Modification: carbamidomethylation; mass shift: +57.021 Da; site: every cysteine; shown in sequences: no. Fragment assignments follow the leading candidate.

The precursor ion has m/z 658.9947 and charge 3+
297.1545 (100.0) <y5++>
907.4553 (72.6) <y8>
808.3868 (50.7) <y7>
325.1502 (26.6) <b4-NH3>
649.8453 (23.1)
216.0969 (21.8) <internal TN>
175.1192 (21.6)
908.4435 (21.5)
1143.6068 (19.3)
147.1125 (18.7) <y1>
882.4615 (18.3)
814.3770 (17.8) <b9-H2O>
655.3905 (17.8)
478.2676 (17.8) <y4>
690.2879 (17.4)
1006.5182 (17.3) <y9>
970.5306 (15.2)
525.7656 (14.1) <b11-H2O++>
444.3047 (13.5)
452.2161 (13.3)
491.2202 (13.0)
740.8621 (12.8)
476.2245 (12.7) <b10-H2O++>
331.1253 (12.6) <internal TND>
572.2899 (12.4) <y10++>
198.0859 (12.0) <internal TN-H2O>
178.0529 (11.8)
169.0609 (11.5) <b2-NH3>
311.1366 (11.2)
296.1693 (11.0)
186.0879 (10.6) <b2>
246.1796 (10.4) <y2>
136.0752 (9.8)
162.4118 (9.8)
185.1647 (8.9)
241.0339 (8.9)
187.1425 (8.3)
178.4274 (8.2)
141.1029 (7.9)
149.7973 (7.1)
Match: QGGVASGFQHVVTNDMTVK
ID confidence: 0.99
Mods: none | Chemical formula: C84H135N25O28S | Calculated monoisotopic mass: 1973.9629 Da | Mass error: -0.3 ppm | Explained intensity: 59% | Bond coverage: 9 of 18 | Protein: Macrophage-capping protein (LOC106568976, A0A1S3LWQ4) | Residues: 113-131 | Species: Salmo salar

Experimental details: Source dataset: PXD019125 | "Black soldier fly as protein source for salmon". organism=Salmo salar. Proteolysis: trypsin. Run on Q Exactive, fragmented with HCD.